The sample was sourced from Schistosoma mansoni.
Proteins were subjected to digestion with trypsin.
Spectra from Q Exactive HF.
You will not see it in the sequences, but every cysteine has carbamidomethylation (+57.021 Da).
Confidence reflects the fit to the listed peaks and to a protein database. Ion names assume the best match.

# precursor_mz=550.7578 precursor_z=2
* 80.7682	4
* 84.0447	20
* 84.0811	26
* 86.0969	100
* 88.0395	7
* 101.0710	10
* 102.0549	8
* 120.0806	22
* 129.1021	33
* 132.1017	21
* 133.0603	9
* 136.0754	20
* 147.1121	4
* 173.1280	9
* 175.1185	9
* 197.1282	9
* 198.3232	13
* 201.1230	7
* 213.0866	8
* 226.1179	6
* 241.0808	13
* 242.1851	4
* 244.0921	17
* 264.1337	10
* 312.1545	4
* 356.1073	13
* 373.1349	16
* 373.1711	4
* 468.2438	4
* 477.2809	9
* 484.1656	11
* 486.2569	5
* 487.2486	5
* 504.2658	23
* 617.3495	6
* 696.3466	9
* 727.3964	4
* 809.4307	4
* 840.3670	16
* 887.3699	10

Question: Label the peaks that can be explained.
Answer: imm. L/I (86.0969), imm. K-NH3 (84.0811), y4+ (504.2658), y1+ (132.1017), a1+ (84.0447), int DQ (244.0921), int EDQ (373.1349), b7+ (840.3670), b2+ (241.0808), b3+ (356.1073), b4+ (484.1656), imm. Q (101.0710), imm. E (102.0549), a2+ (213.0866), imm. D (88.0395), y5+ (617.3495), y4-H2O+ (486.2569), y6-H2O+ (727.3964), int KDE (373.1711), int IK (242.1851)

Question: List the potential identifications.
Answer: (-17.03)-QEDQIKDEL [firm]